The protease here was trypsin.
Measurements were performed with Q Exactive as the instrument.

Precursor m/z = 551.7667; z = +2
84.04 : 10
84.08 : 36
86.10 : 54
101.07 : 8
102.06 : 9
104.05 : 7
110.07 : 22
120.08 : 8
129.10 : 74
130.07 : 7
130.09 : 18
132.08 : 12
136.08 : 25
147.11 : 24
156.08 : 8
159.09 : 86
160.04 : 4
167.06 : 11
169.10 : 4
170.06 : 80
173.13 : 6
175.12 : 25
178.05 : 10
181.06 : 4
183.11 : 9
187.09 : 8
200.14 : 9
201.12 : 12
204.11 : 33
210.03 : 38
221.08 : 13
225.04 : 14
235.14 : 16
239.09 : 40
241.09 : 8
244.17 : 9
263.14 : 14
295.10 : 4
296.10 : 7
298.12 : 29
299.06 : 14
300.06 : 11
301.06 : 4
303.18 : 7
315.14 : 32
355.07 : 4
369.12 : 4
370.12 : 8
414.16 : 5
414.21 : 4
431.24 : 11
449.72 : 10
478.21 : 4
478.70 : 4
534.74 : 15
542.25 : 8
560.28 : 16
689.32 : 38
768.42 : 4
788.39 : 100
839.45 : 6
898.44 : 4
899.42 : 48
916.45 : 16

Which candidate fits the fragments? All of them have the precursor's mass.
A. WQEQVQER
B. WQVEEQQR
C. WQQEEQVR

B: WQVEEQQR. Matched b and y ions: 4 for A, 9 for B and 4 for C.

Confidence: 0.99
Peak assignments: Imm-E-H2O (84.04); Imm-Q (101.07); Imm-E (102.06); Imm-W (159.09); y1 (175.12); b2-NH3 (298.12); y2 (303.18); b2 (315.14); b3 (414.21); y3 (431.24); y7-H2O++ (449.72); y4 (560.28); y5 (689.32); y6 (788.39); y7-H2O (898.44); y7-NH3 (899.42); y7 (916.45)